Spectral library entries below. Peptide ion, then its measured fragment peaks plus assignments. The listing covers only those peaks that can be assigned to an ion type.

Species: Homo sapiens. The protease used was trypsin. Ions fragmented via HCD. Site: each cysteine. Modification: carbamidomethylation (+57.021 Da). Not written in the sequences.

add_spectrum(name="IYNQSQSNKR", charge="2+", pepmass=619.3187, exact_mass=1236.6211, mzs=[136.076,175.119,243.108,249.160,277.155,278.114,391.194,424.221,472.242,472.734,481.245,504.287,554.263,562.777,610.807,632.347,702.351,719.379,830.413,847.441,944.461,961.484,1107.522,1124.552], intensities=[0.47,0.19,0.12,0.81,0.42,0.07,0.18,0.05,0.04,0.22,0.80,0.31,0.27,0.78,0.34,0.29,0.04,0.89,0.13,0.43,0.27,1.00,0.06,0.17], ion=["imm Y","y1","int(NQ)","a2","b2","int(YN)","b3","y7^2+","y8-H2O^2+","y8-NH3^2+","y8^2+","y4","y9-NH3^2+","y9^2+","parent-NH3^2+","y5","y6-NH3","y6","y7-NH3","y7","y8-NH3","y8","y9-NH3","y9"])
Confidence in the match: 99%